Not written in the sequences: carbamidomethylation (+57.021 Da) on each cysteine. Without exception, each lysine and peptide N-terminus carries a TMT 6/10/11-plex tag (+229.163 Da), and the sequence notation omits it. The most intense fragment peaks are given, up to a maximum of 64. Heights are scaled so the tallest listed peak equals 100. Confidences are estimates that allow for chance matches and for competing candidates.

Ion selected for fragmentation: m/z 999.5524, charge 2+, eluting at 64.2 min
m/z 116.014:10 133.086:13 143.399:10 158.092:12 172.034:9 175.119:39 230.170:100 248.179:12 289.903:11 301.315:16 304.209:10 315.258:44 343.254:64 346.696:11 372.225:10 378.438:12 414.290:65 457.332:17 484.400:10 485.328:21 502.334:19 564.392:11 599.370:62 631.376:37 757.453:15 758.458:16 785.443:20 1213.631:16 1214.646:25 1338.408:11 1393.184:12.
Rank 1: LAANWPLEQDELLTR - 0.90
Mods: only the fixed ones
Formula: C87[13C]4H145N22[15N]O27
Monoisotopic mass: 1997.0785 Da
Precursor mass error: +5.9 ppm
Intensity explained: 73%
Bond coverage: 8 of 14
Measured neutral mass: 1997.090 Da
Stretches of unproven order: P6-D10, L12-T14
Assigned peaks:
m/z 116.014:10 [?] 133.086:13 [?] 143.399:10 [?] 158.092:12 [y1-NH3] 172.034:9 [?] 175.119:39 [y1] 230.170:100 [whole tag] 248.179:12 [?] 289.903:11 [?] 301.315:16 [?] 304.209:10 [?] 315.258:44 [a1] 343.254:64 [b1] 346.696:11 [?] 372.225:10 [y3-NH3] 378.438:12 [?] 414.290:65 [b2] 457.332:17 [a3] 484.400:10 [?] 485.328:21 [b3] 502.334:19 [y4] 564.392:11 [?] 599.370:62 [b4] 631.376:37 [y5] 757.453:15 [a5] 758.458:16 [?] 785.443:20 [b5] 1213.631:16 [y10] 1214.646:25 [?] 1338.408:11 [?] 1393.184:12 [?].

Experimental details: The proteins underwent trypsin digestion.